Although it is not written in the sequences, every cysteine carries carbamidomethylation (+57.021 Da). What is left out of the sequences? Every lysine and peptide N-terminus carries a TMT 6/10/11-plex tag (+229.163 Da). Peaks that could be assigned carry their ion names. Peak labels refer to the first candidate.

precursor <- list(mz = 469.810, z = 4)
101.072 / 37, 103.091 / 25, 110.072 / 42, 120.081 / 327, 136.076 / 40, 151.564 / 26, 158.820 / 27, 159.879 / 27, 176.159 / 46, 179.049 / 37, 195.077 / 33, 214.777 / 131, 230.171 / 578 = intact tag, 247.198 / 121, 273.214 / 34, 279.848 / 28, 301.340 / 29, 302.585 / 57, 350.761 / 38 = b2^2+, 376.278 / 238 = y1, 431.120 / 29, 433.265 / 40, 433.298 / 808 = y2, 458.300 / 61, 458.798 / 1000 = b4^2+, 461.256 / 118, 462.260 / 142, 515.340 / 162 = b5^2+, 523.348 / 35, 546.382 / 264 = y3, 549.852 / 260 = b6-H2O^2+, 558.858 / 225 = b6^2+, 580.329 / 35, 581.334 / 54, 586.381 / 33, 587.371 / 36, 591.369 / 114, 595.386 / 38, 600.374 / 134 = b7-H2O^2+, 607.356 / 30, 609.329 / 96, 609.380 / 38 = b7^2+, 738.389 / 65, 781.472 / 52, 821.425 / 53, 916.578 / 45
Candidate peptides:
  KLTDISTIIGK, probability 99%
PTMs: only the fixed ones
Explained intensity: 64%
Source protein: Titin (Ttn, A2ASS6)
Residues: 8385-8395
Species: Mus musculus
Observed mass: 1875.211 Da

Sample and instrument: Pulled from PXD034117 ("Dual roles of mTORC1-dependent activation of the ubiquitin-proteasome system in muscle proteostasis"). Sample origin: Mus musculus. The sample: material: skeletal muscle. The digest was prepared with trypsin. Instrument | Q Exactive HF.